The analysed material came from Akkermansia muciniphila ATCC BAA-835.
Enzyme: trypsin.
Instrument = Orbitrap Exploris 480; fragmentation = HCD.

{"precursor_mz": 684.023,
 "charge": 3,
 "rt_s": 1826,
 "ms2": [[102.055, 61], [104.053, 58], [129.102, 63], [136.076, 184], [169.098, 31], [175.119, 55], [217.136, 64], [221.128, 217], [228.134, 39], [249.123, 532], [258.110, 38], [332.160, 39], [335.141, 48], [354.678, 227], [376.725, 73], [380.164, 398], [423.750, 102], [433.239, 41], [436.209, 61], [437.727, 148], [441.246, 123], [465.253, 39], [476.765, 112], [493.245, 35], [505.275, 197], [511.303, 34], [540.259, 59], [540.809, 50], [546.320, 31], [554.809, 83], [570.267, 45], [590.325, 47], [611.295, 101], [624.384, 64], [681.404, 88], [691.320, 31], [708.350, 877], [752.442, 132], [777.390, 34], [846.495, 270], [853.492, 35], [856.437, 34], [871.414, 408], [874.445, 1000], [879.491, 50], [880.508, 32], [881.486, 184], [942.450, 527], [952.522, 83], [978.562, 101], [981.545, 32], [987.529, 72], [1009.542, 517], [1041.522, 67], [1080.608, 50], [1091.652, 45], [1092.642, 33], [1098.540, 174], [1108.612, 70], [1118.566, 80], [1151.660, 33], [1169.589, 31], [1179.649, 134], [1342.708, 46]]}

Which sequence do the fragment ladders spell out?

The precursor m/z of 684.023 at charge 3+ translates to a neutral mass of 2049.047 Da.

The y series goes from the C-terminus, and its starting value is water plus a proton (19.018):
y1 175.119: +156.101 = R
y ion 540.259: +365.140 = a gap (residues unknown)
y ion 611.295: +71.036 = A
y ion 708.350: +97.055 = P
y ion 871.414: +163.064 = Y
y ion 942.450: +71.036 = A
y ion 1041.522: +99.072 = V
y ion 1098.540: +57.018 = G
From the final y ion to the whole peptide (MH+): 951.51 = a gap (residues unknown)

b-ion series, N-terminus onward, starting at 1.007 (a proton):
b ion 511.303: +510.296 = a gap (residues unknown)
b ion 624.384: +113.081 = L/I
b ion 681.404: +57.020 = G
b ion 752.442: +71.038 = A
b ion 881.486: +129.044 = E
b ion 952.522: +71.036 = A
b ion 1009.542: +57.020 = G
b ion 1108.612: +99.070 = V
b ion 1179.649: +71.037 = A
b ion 1342.708: +163.059 = Y

Partial sequence: <gap 510.296>LGAEAGVAYPA<gap 365.140>R. Mass does not tell L from I, so L stands for either.

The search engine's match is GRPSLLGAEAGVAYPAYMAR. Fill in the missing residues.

GRPSL accounts for the 510.296 gap (calc. 510.291).
YMA accounts for the 365.140 gap (calc. 365.141).
Its calculated mass is 2049.047 Da, and the precursor gives 2049.047.

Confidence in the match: 99%
Annotation: 102.055 is imm E, 104.053 is imm M, 136.076 is imm Y, 169.098 is internal PA, 175.119 is y1, 228.134 is internal AGV, 258.110 is internal GAE, 332.160 is internal AYP, 354.678 is y6++, 376.725 is b8++, 436.209 is y7++, 441.246 is b9++, 476.765 is b10++, 505.275 is b11++, 511.303 is b5, 540.259 is y4, 554.809 is b12++, 590.325 is b13++, 611.295 is y5, 624.384 is b6, 681.404 is b7, 691.320 is y6-NH3, 708.350 is y6, 752.442 is b8, 853.492 is a9, 871.414 is y7, 881.486 is b9, 942.450 is y8, 952.522 is b10, 981.545 is a11, 1009.542 is b11, 1041.522 is y9, 1098.540 is y10, 1108.612 is b12, 1151.660 is a13, 1179.649 is b13, 1342.708 is b14